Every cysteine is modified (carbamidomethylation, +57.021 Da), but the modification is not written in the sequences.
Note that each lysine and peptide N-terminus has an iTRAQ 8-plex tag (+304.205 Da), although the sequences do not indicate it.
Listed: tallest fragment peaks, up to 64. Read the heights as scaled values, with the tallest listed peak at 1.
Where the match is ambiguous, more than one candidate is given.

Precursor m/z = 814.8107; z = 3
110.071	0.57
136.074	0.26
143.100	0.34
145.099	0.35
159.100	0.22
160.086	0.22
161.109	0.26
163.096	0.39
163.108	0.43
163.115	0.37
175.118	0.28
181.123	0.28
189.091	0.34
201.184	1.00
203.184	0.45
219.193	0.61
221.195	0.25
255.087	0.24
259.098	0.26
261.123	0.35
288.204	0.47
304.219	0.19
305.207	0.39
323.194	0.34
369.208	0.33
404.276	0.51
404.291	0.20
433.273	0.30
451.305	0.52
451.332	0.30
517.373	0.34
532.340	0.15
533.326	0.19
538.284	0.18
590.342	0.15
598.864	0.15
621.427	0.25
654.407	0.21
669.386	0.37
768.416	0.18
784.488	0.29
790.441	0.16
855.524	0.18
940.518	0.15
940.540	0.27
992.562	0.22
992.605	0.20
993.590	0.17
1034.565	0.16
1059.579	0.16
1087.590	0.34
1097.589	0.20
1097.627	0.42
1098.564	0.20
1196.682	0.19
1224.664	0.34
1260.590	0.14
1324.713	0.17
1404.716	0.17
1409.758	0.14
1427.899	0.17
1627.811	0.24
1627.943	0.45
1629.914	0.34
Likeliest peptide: VLHTNAFHLIHAYGIK [secure]
Calculated mass: 2441.4157 Da
Precursor error: -2.2 ppm
Explained intensity: 19%
Backbone bonds with an ion: 8 of 15
Precursor neutral mass: 2441.410 Da
Explained peaks:
110.071	0.57 <Imm-H>
136.074	0.26 <Imm-Y>
143.100	0.34 <?>
145.099	0.35 <?>
159.100	0.22 <?>
160.086	0.22 <?>
161.109	0.26 <?>
163.096	0.39 <?>
163.108	0.43 <?>
163.115	0.37 <?>
175.118	0.28 <?>
181.123	0.28 <?>
189.091	0.34 <?>
201.184	1.00 <?>
203.184	0.45 <?>
219.193	0.61 <?>
221.195	0.25 <?>
255.087	0.24 <?>
259.098	0.26 <?>
261.123	0.35 <?>
288.204	0.47 <?>
304.219	0.19 <?>
305.207	0.39 <?>
323.194	0.34 <?>
369.208	0.33 <?>
404.276	0.51 <b1>
404.291	0.20 <?>
433.273	0.30 <?>
451.305	0.52 <?>
451.332	0.30 <?>
517.373	0.34 <b2>
532.340	0.15 <?>
533.326	0.19 <?>
538.284	0.18 <?>
590.342	0.15 <?>
598.864	0.15 <?>
621.427	0.25 <y3>
654.407	0.21 <?>
669.386	0.37 <b9²⁺>
768.416	0.18 <?>
784.488	0.29 <y4>
790.441	0.16 <?>
855.524	0.18 <y5>
940.518	0.15 <?>
940.540	0.27 <b6>
992.562	0.22 <?>
992.605	0.20 <?>
993.590	0.17 <?>
1034.565	0.16 <?>
1059.579	0.16 <?>
1087.590	0.34 <?>
1097.589	0.20 <?>
1097.627	0.42 <?>
1098.564	0.20 <?>
1196.682	0.19 <a8>
1224.664	0.34 <b8>
1260.590	0.14 <?>
1324.713	0.17 <?>
1404.716	0.17 <?>
1409.758	0.14 <?>
1427.899	0.17 <?>
1627.811	0.24 <?>
1627.943	0.45 <?>
1629.914	0.34 <?>

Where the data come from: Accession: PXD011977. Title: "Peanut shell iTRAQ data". The sample is from Arachis hypogaea. iTRAQ-labelled peptides pooled, fractionated by high-pH (pH 9.8) reversed-phase HPLC on a Prominence system, fractions analysed on a TripleTOF 5600. Experimental condition: run type: fraction series; material: shell; extract: high-pH reversed-phase peptide fraction; itraq channels: mixed treatment conditions. The proteins were cleaved with trypsin. The measurements were made on TripleTOF 5600.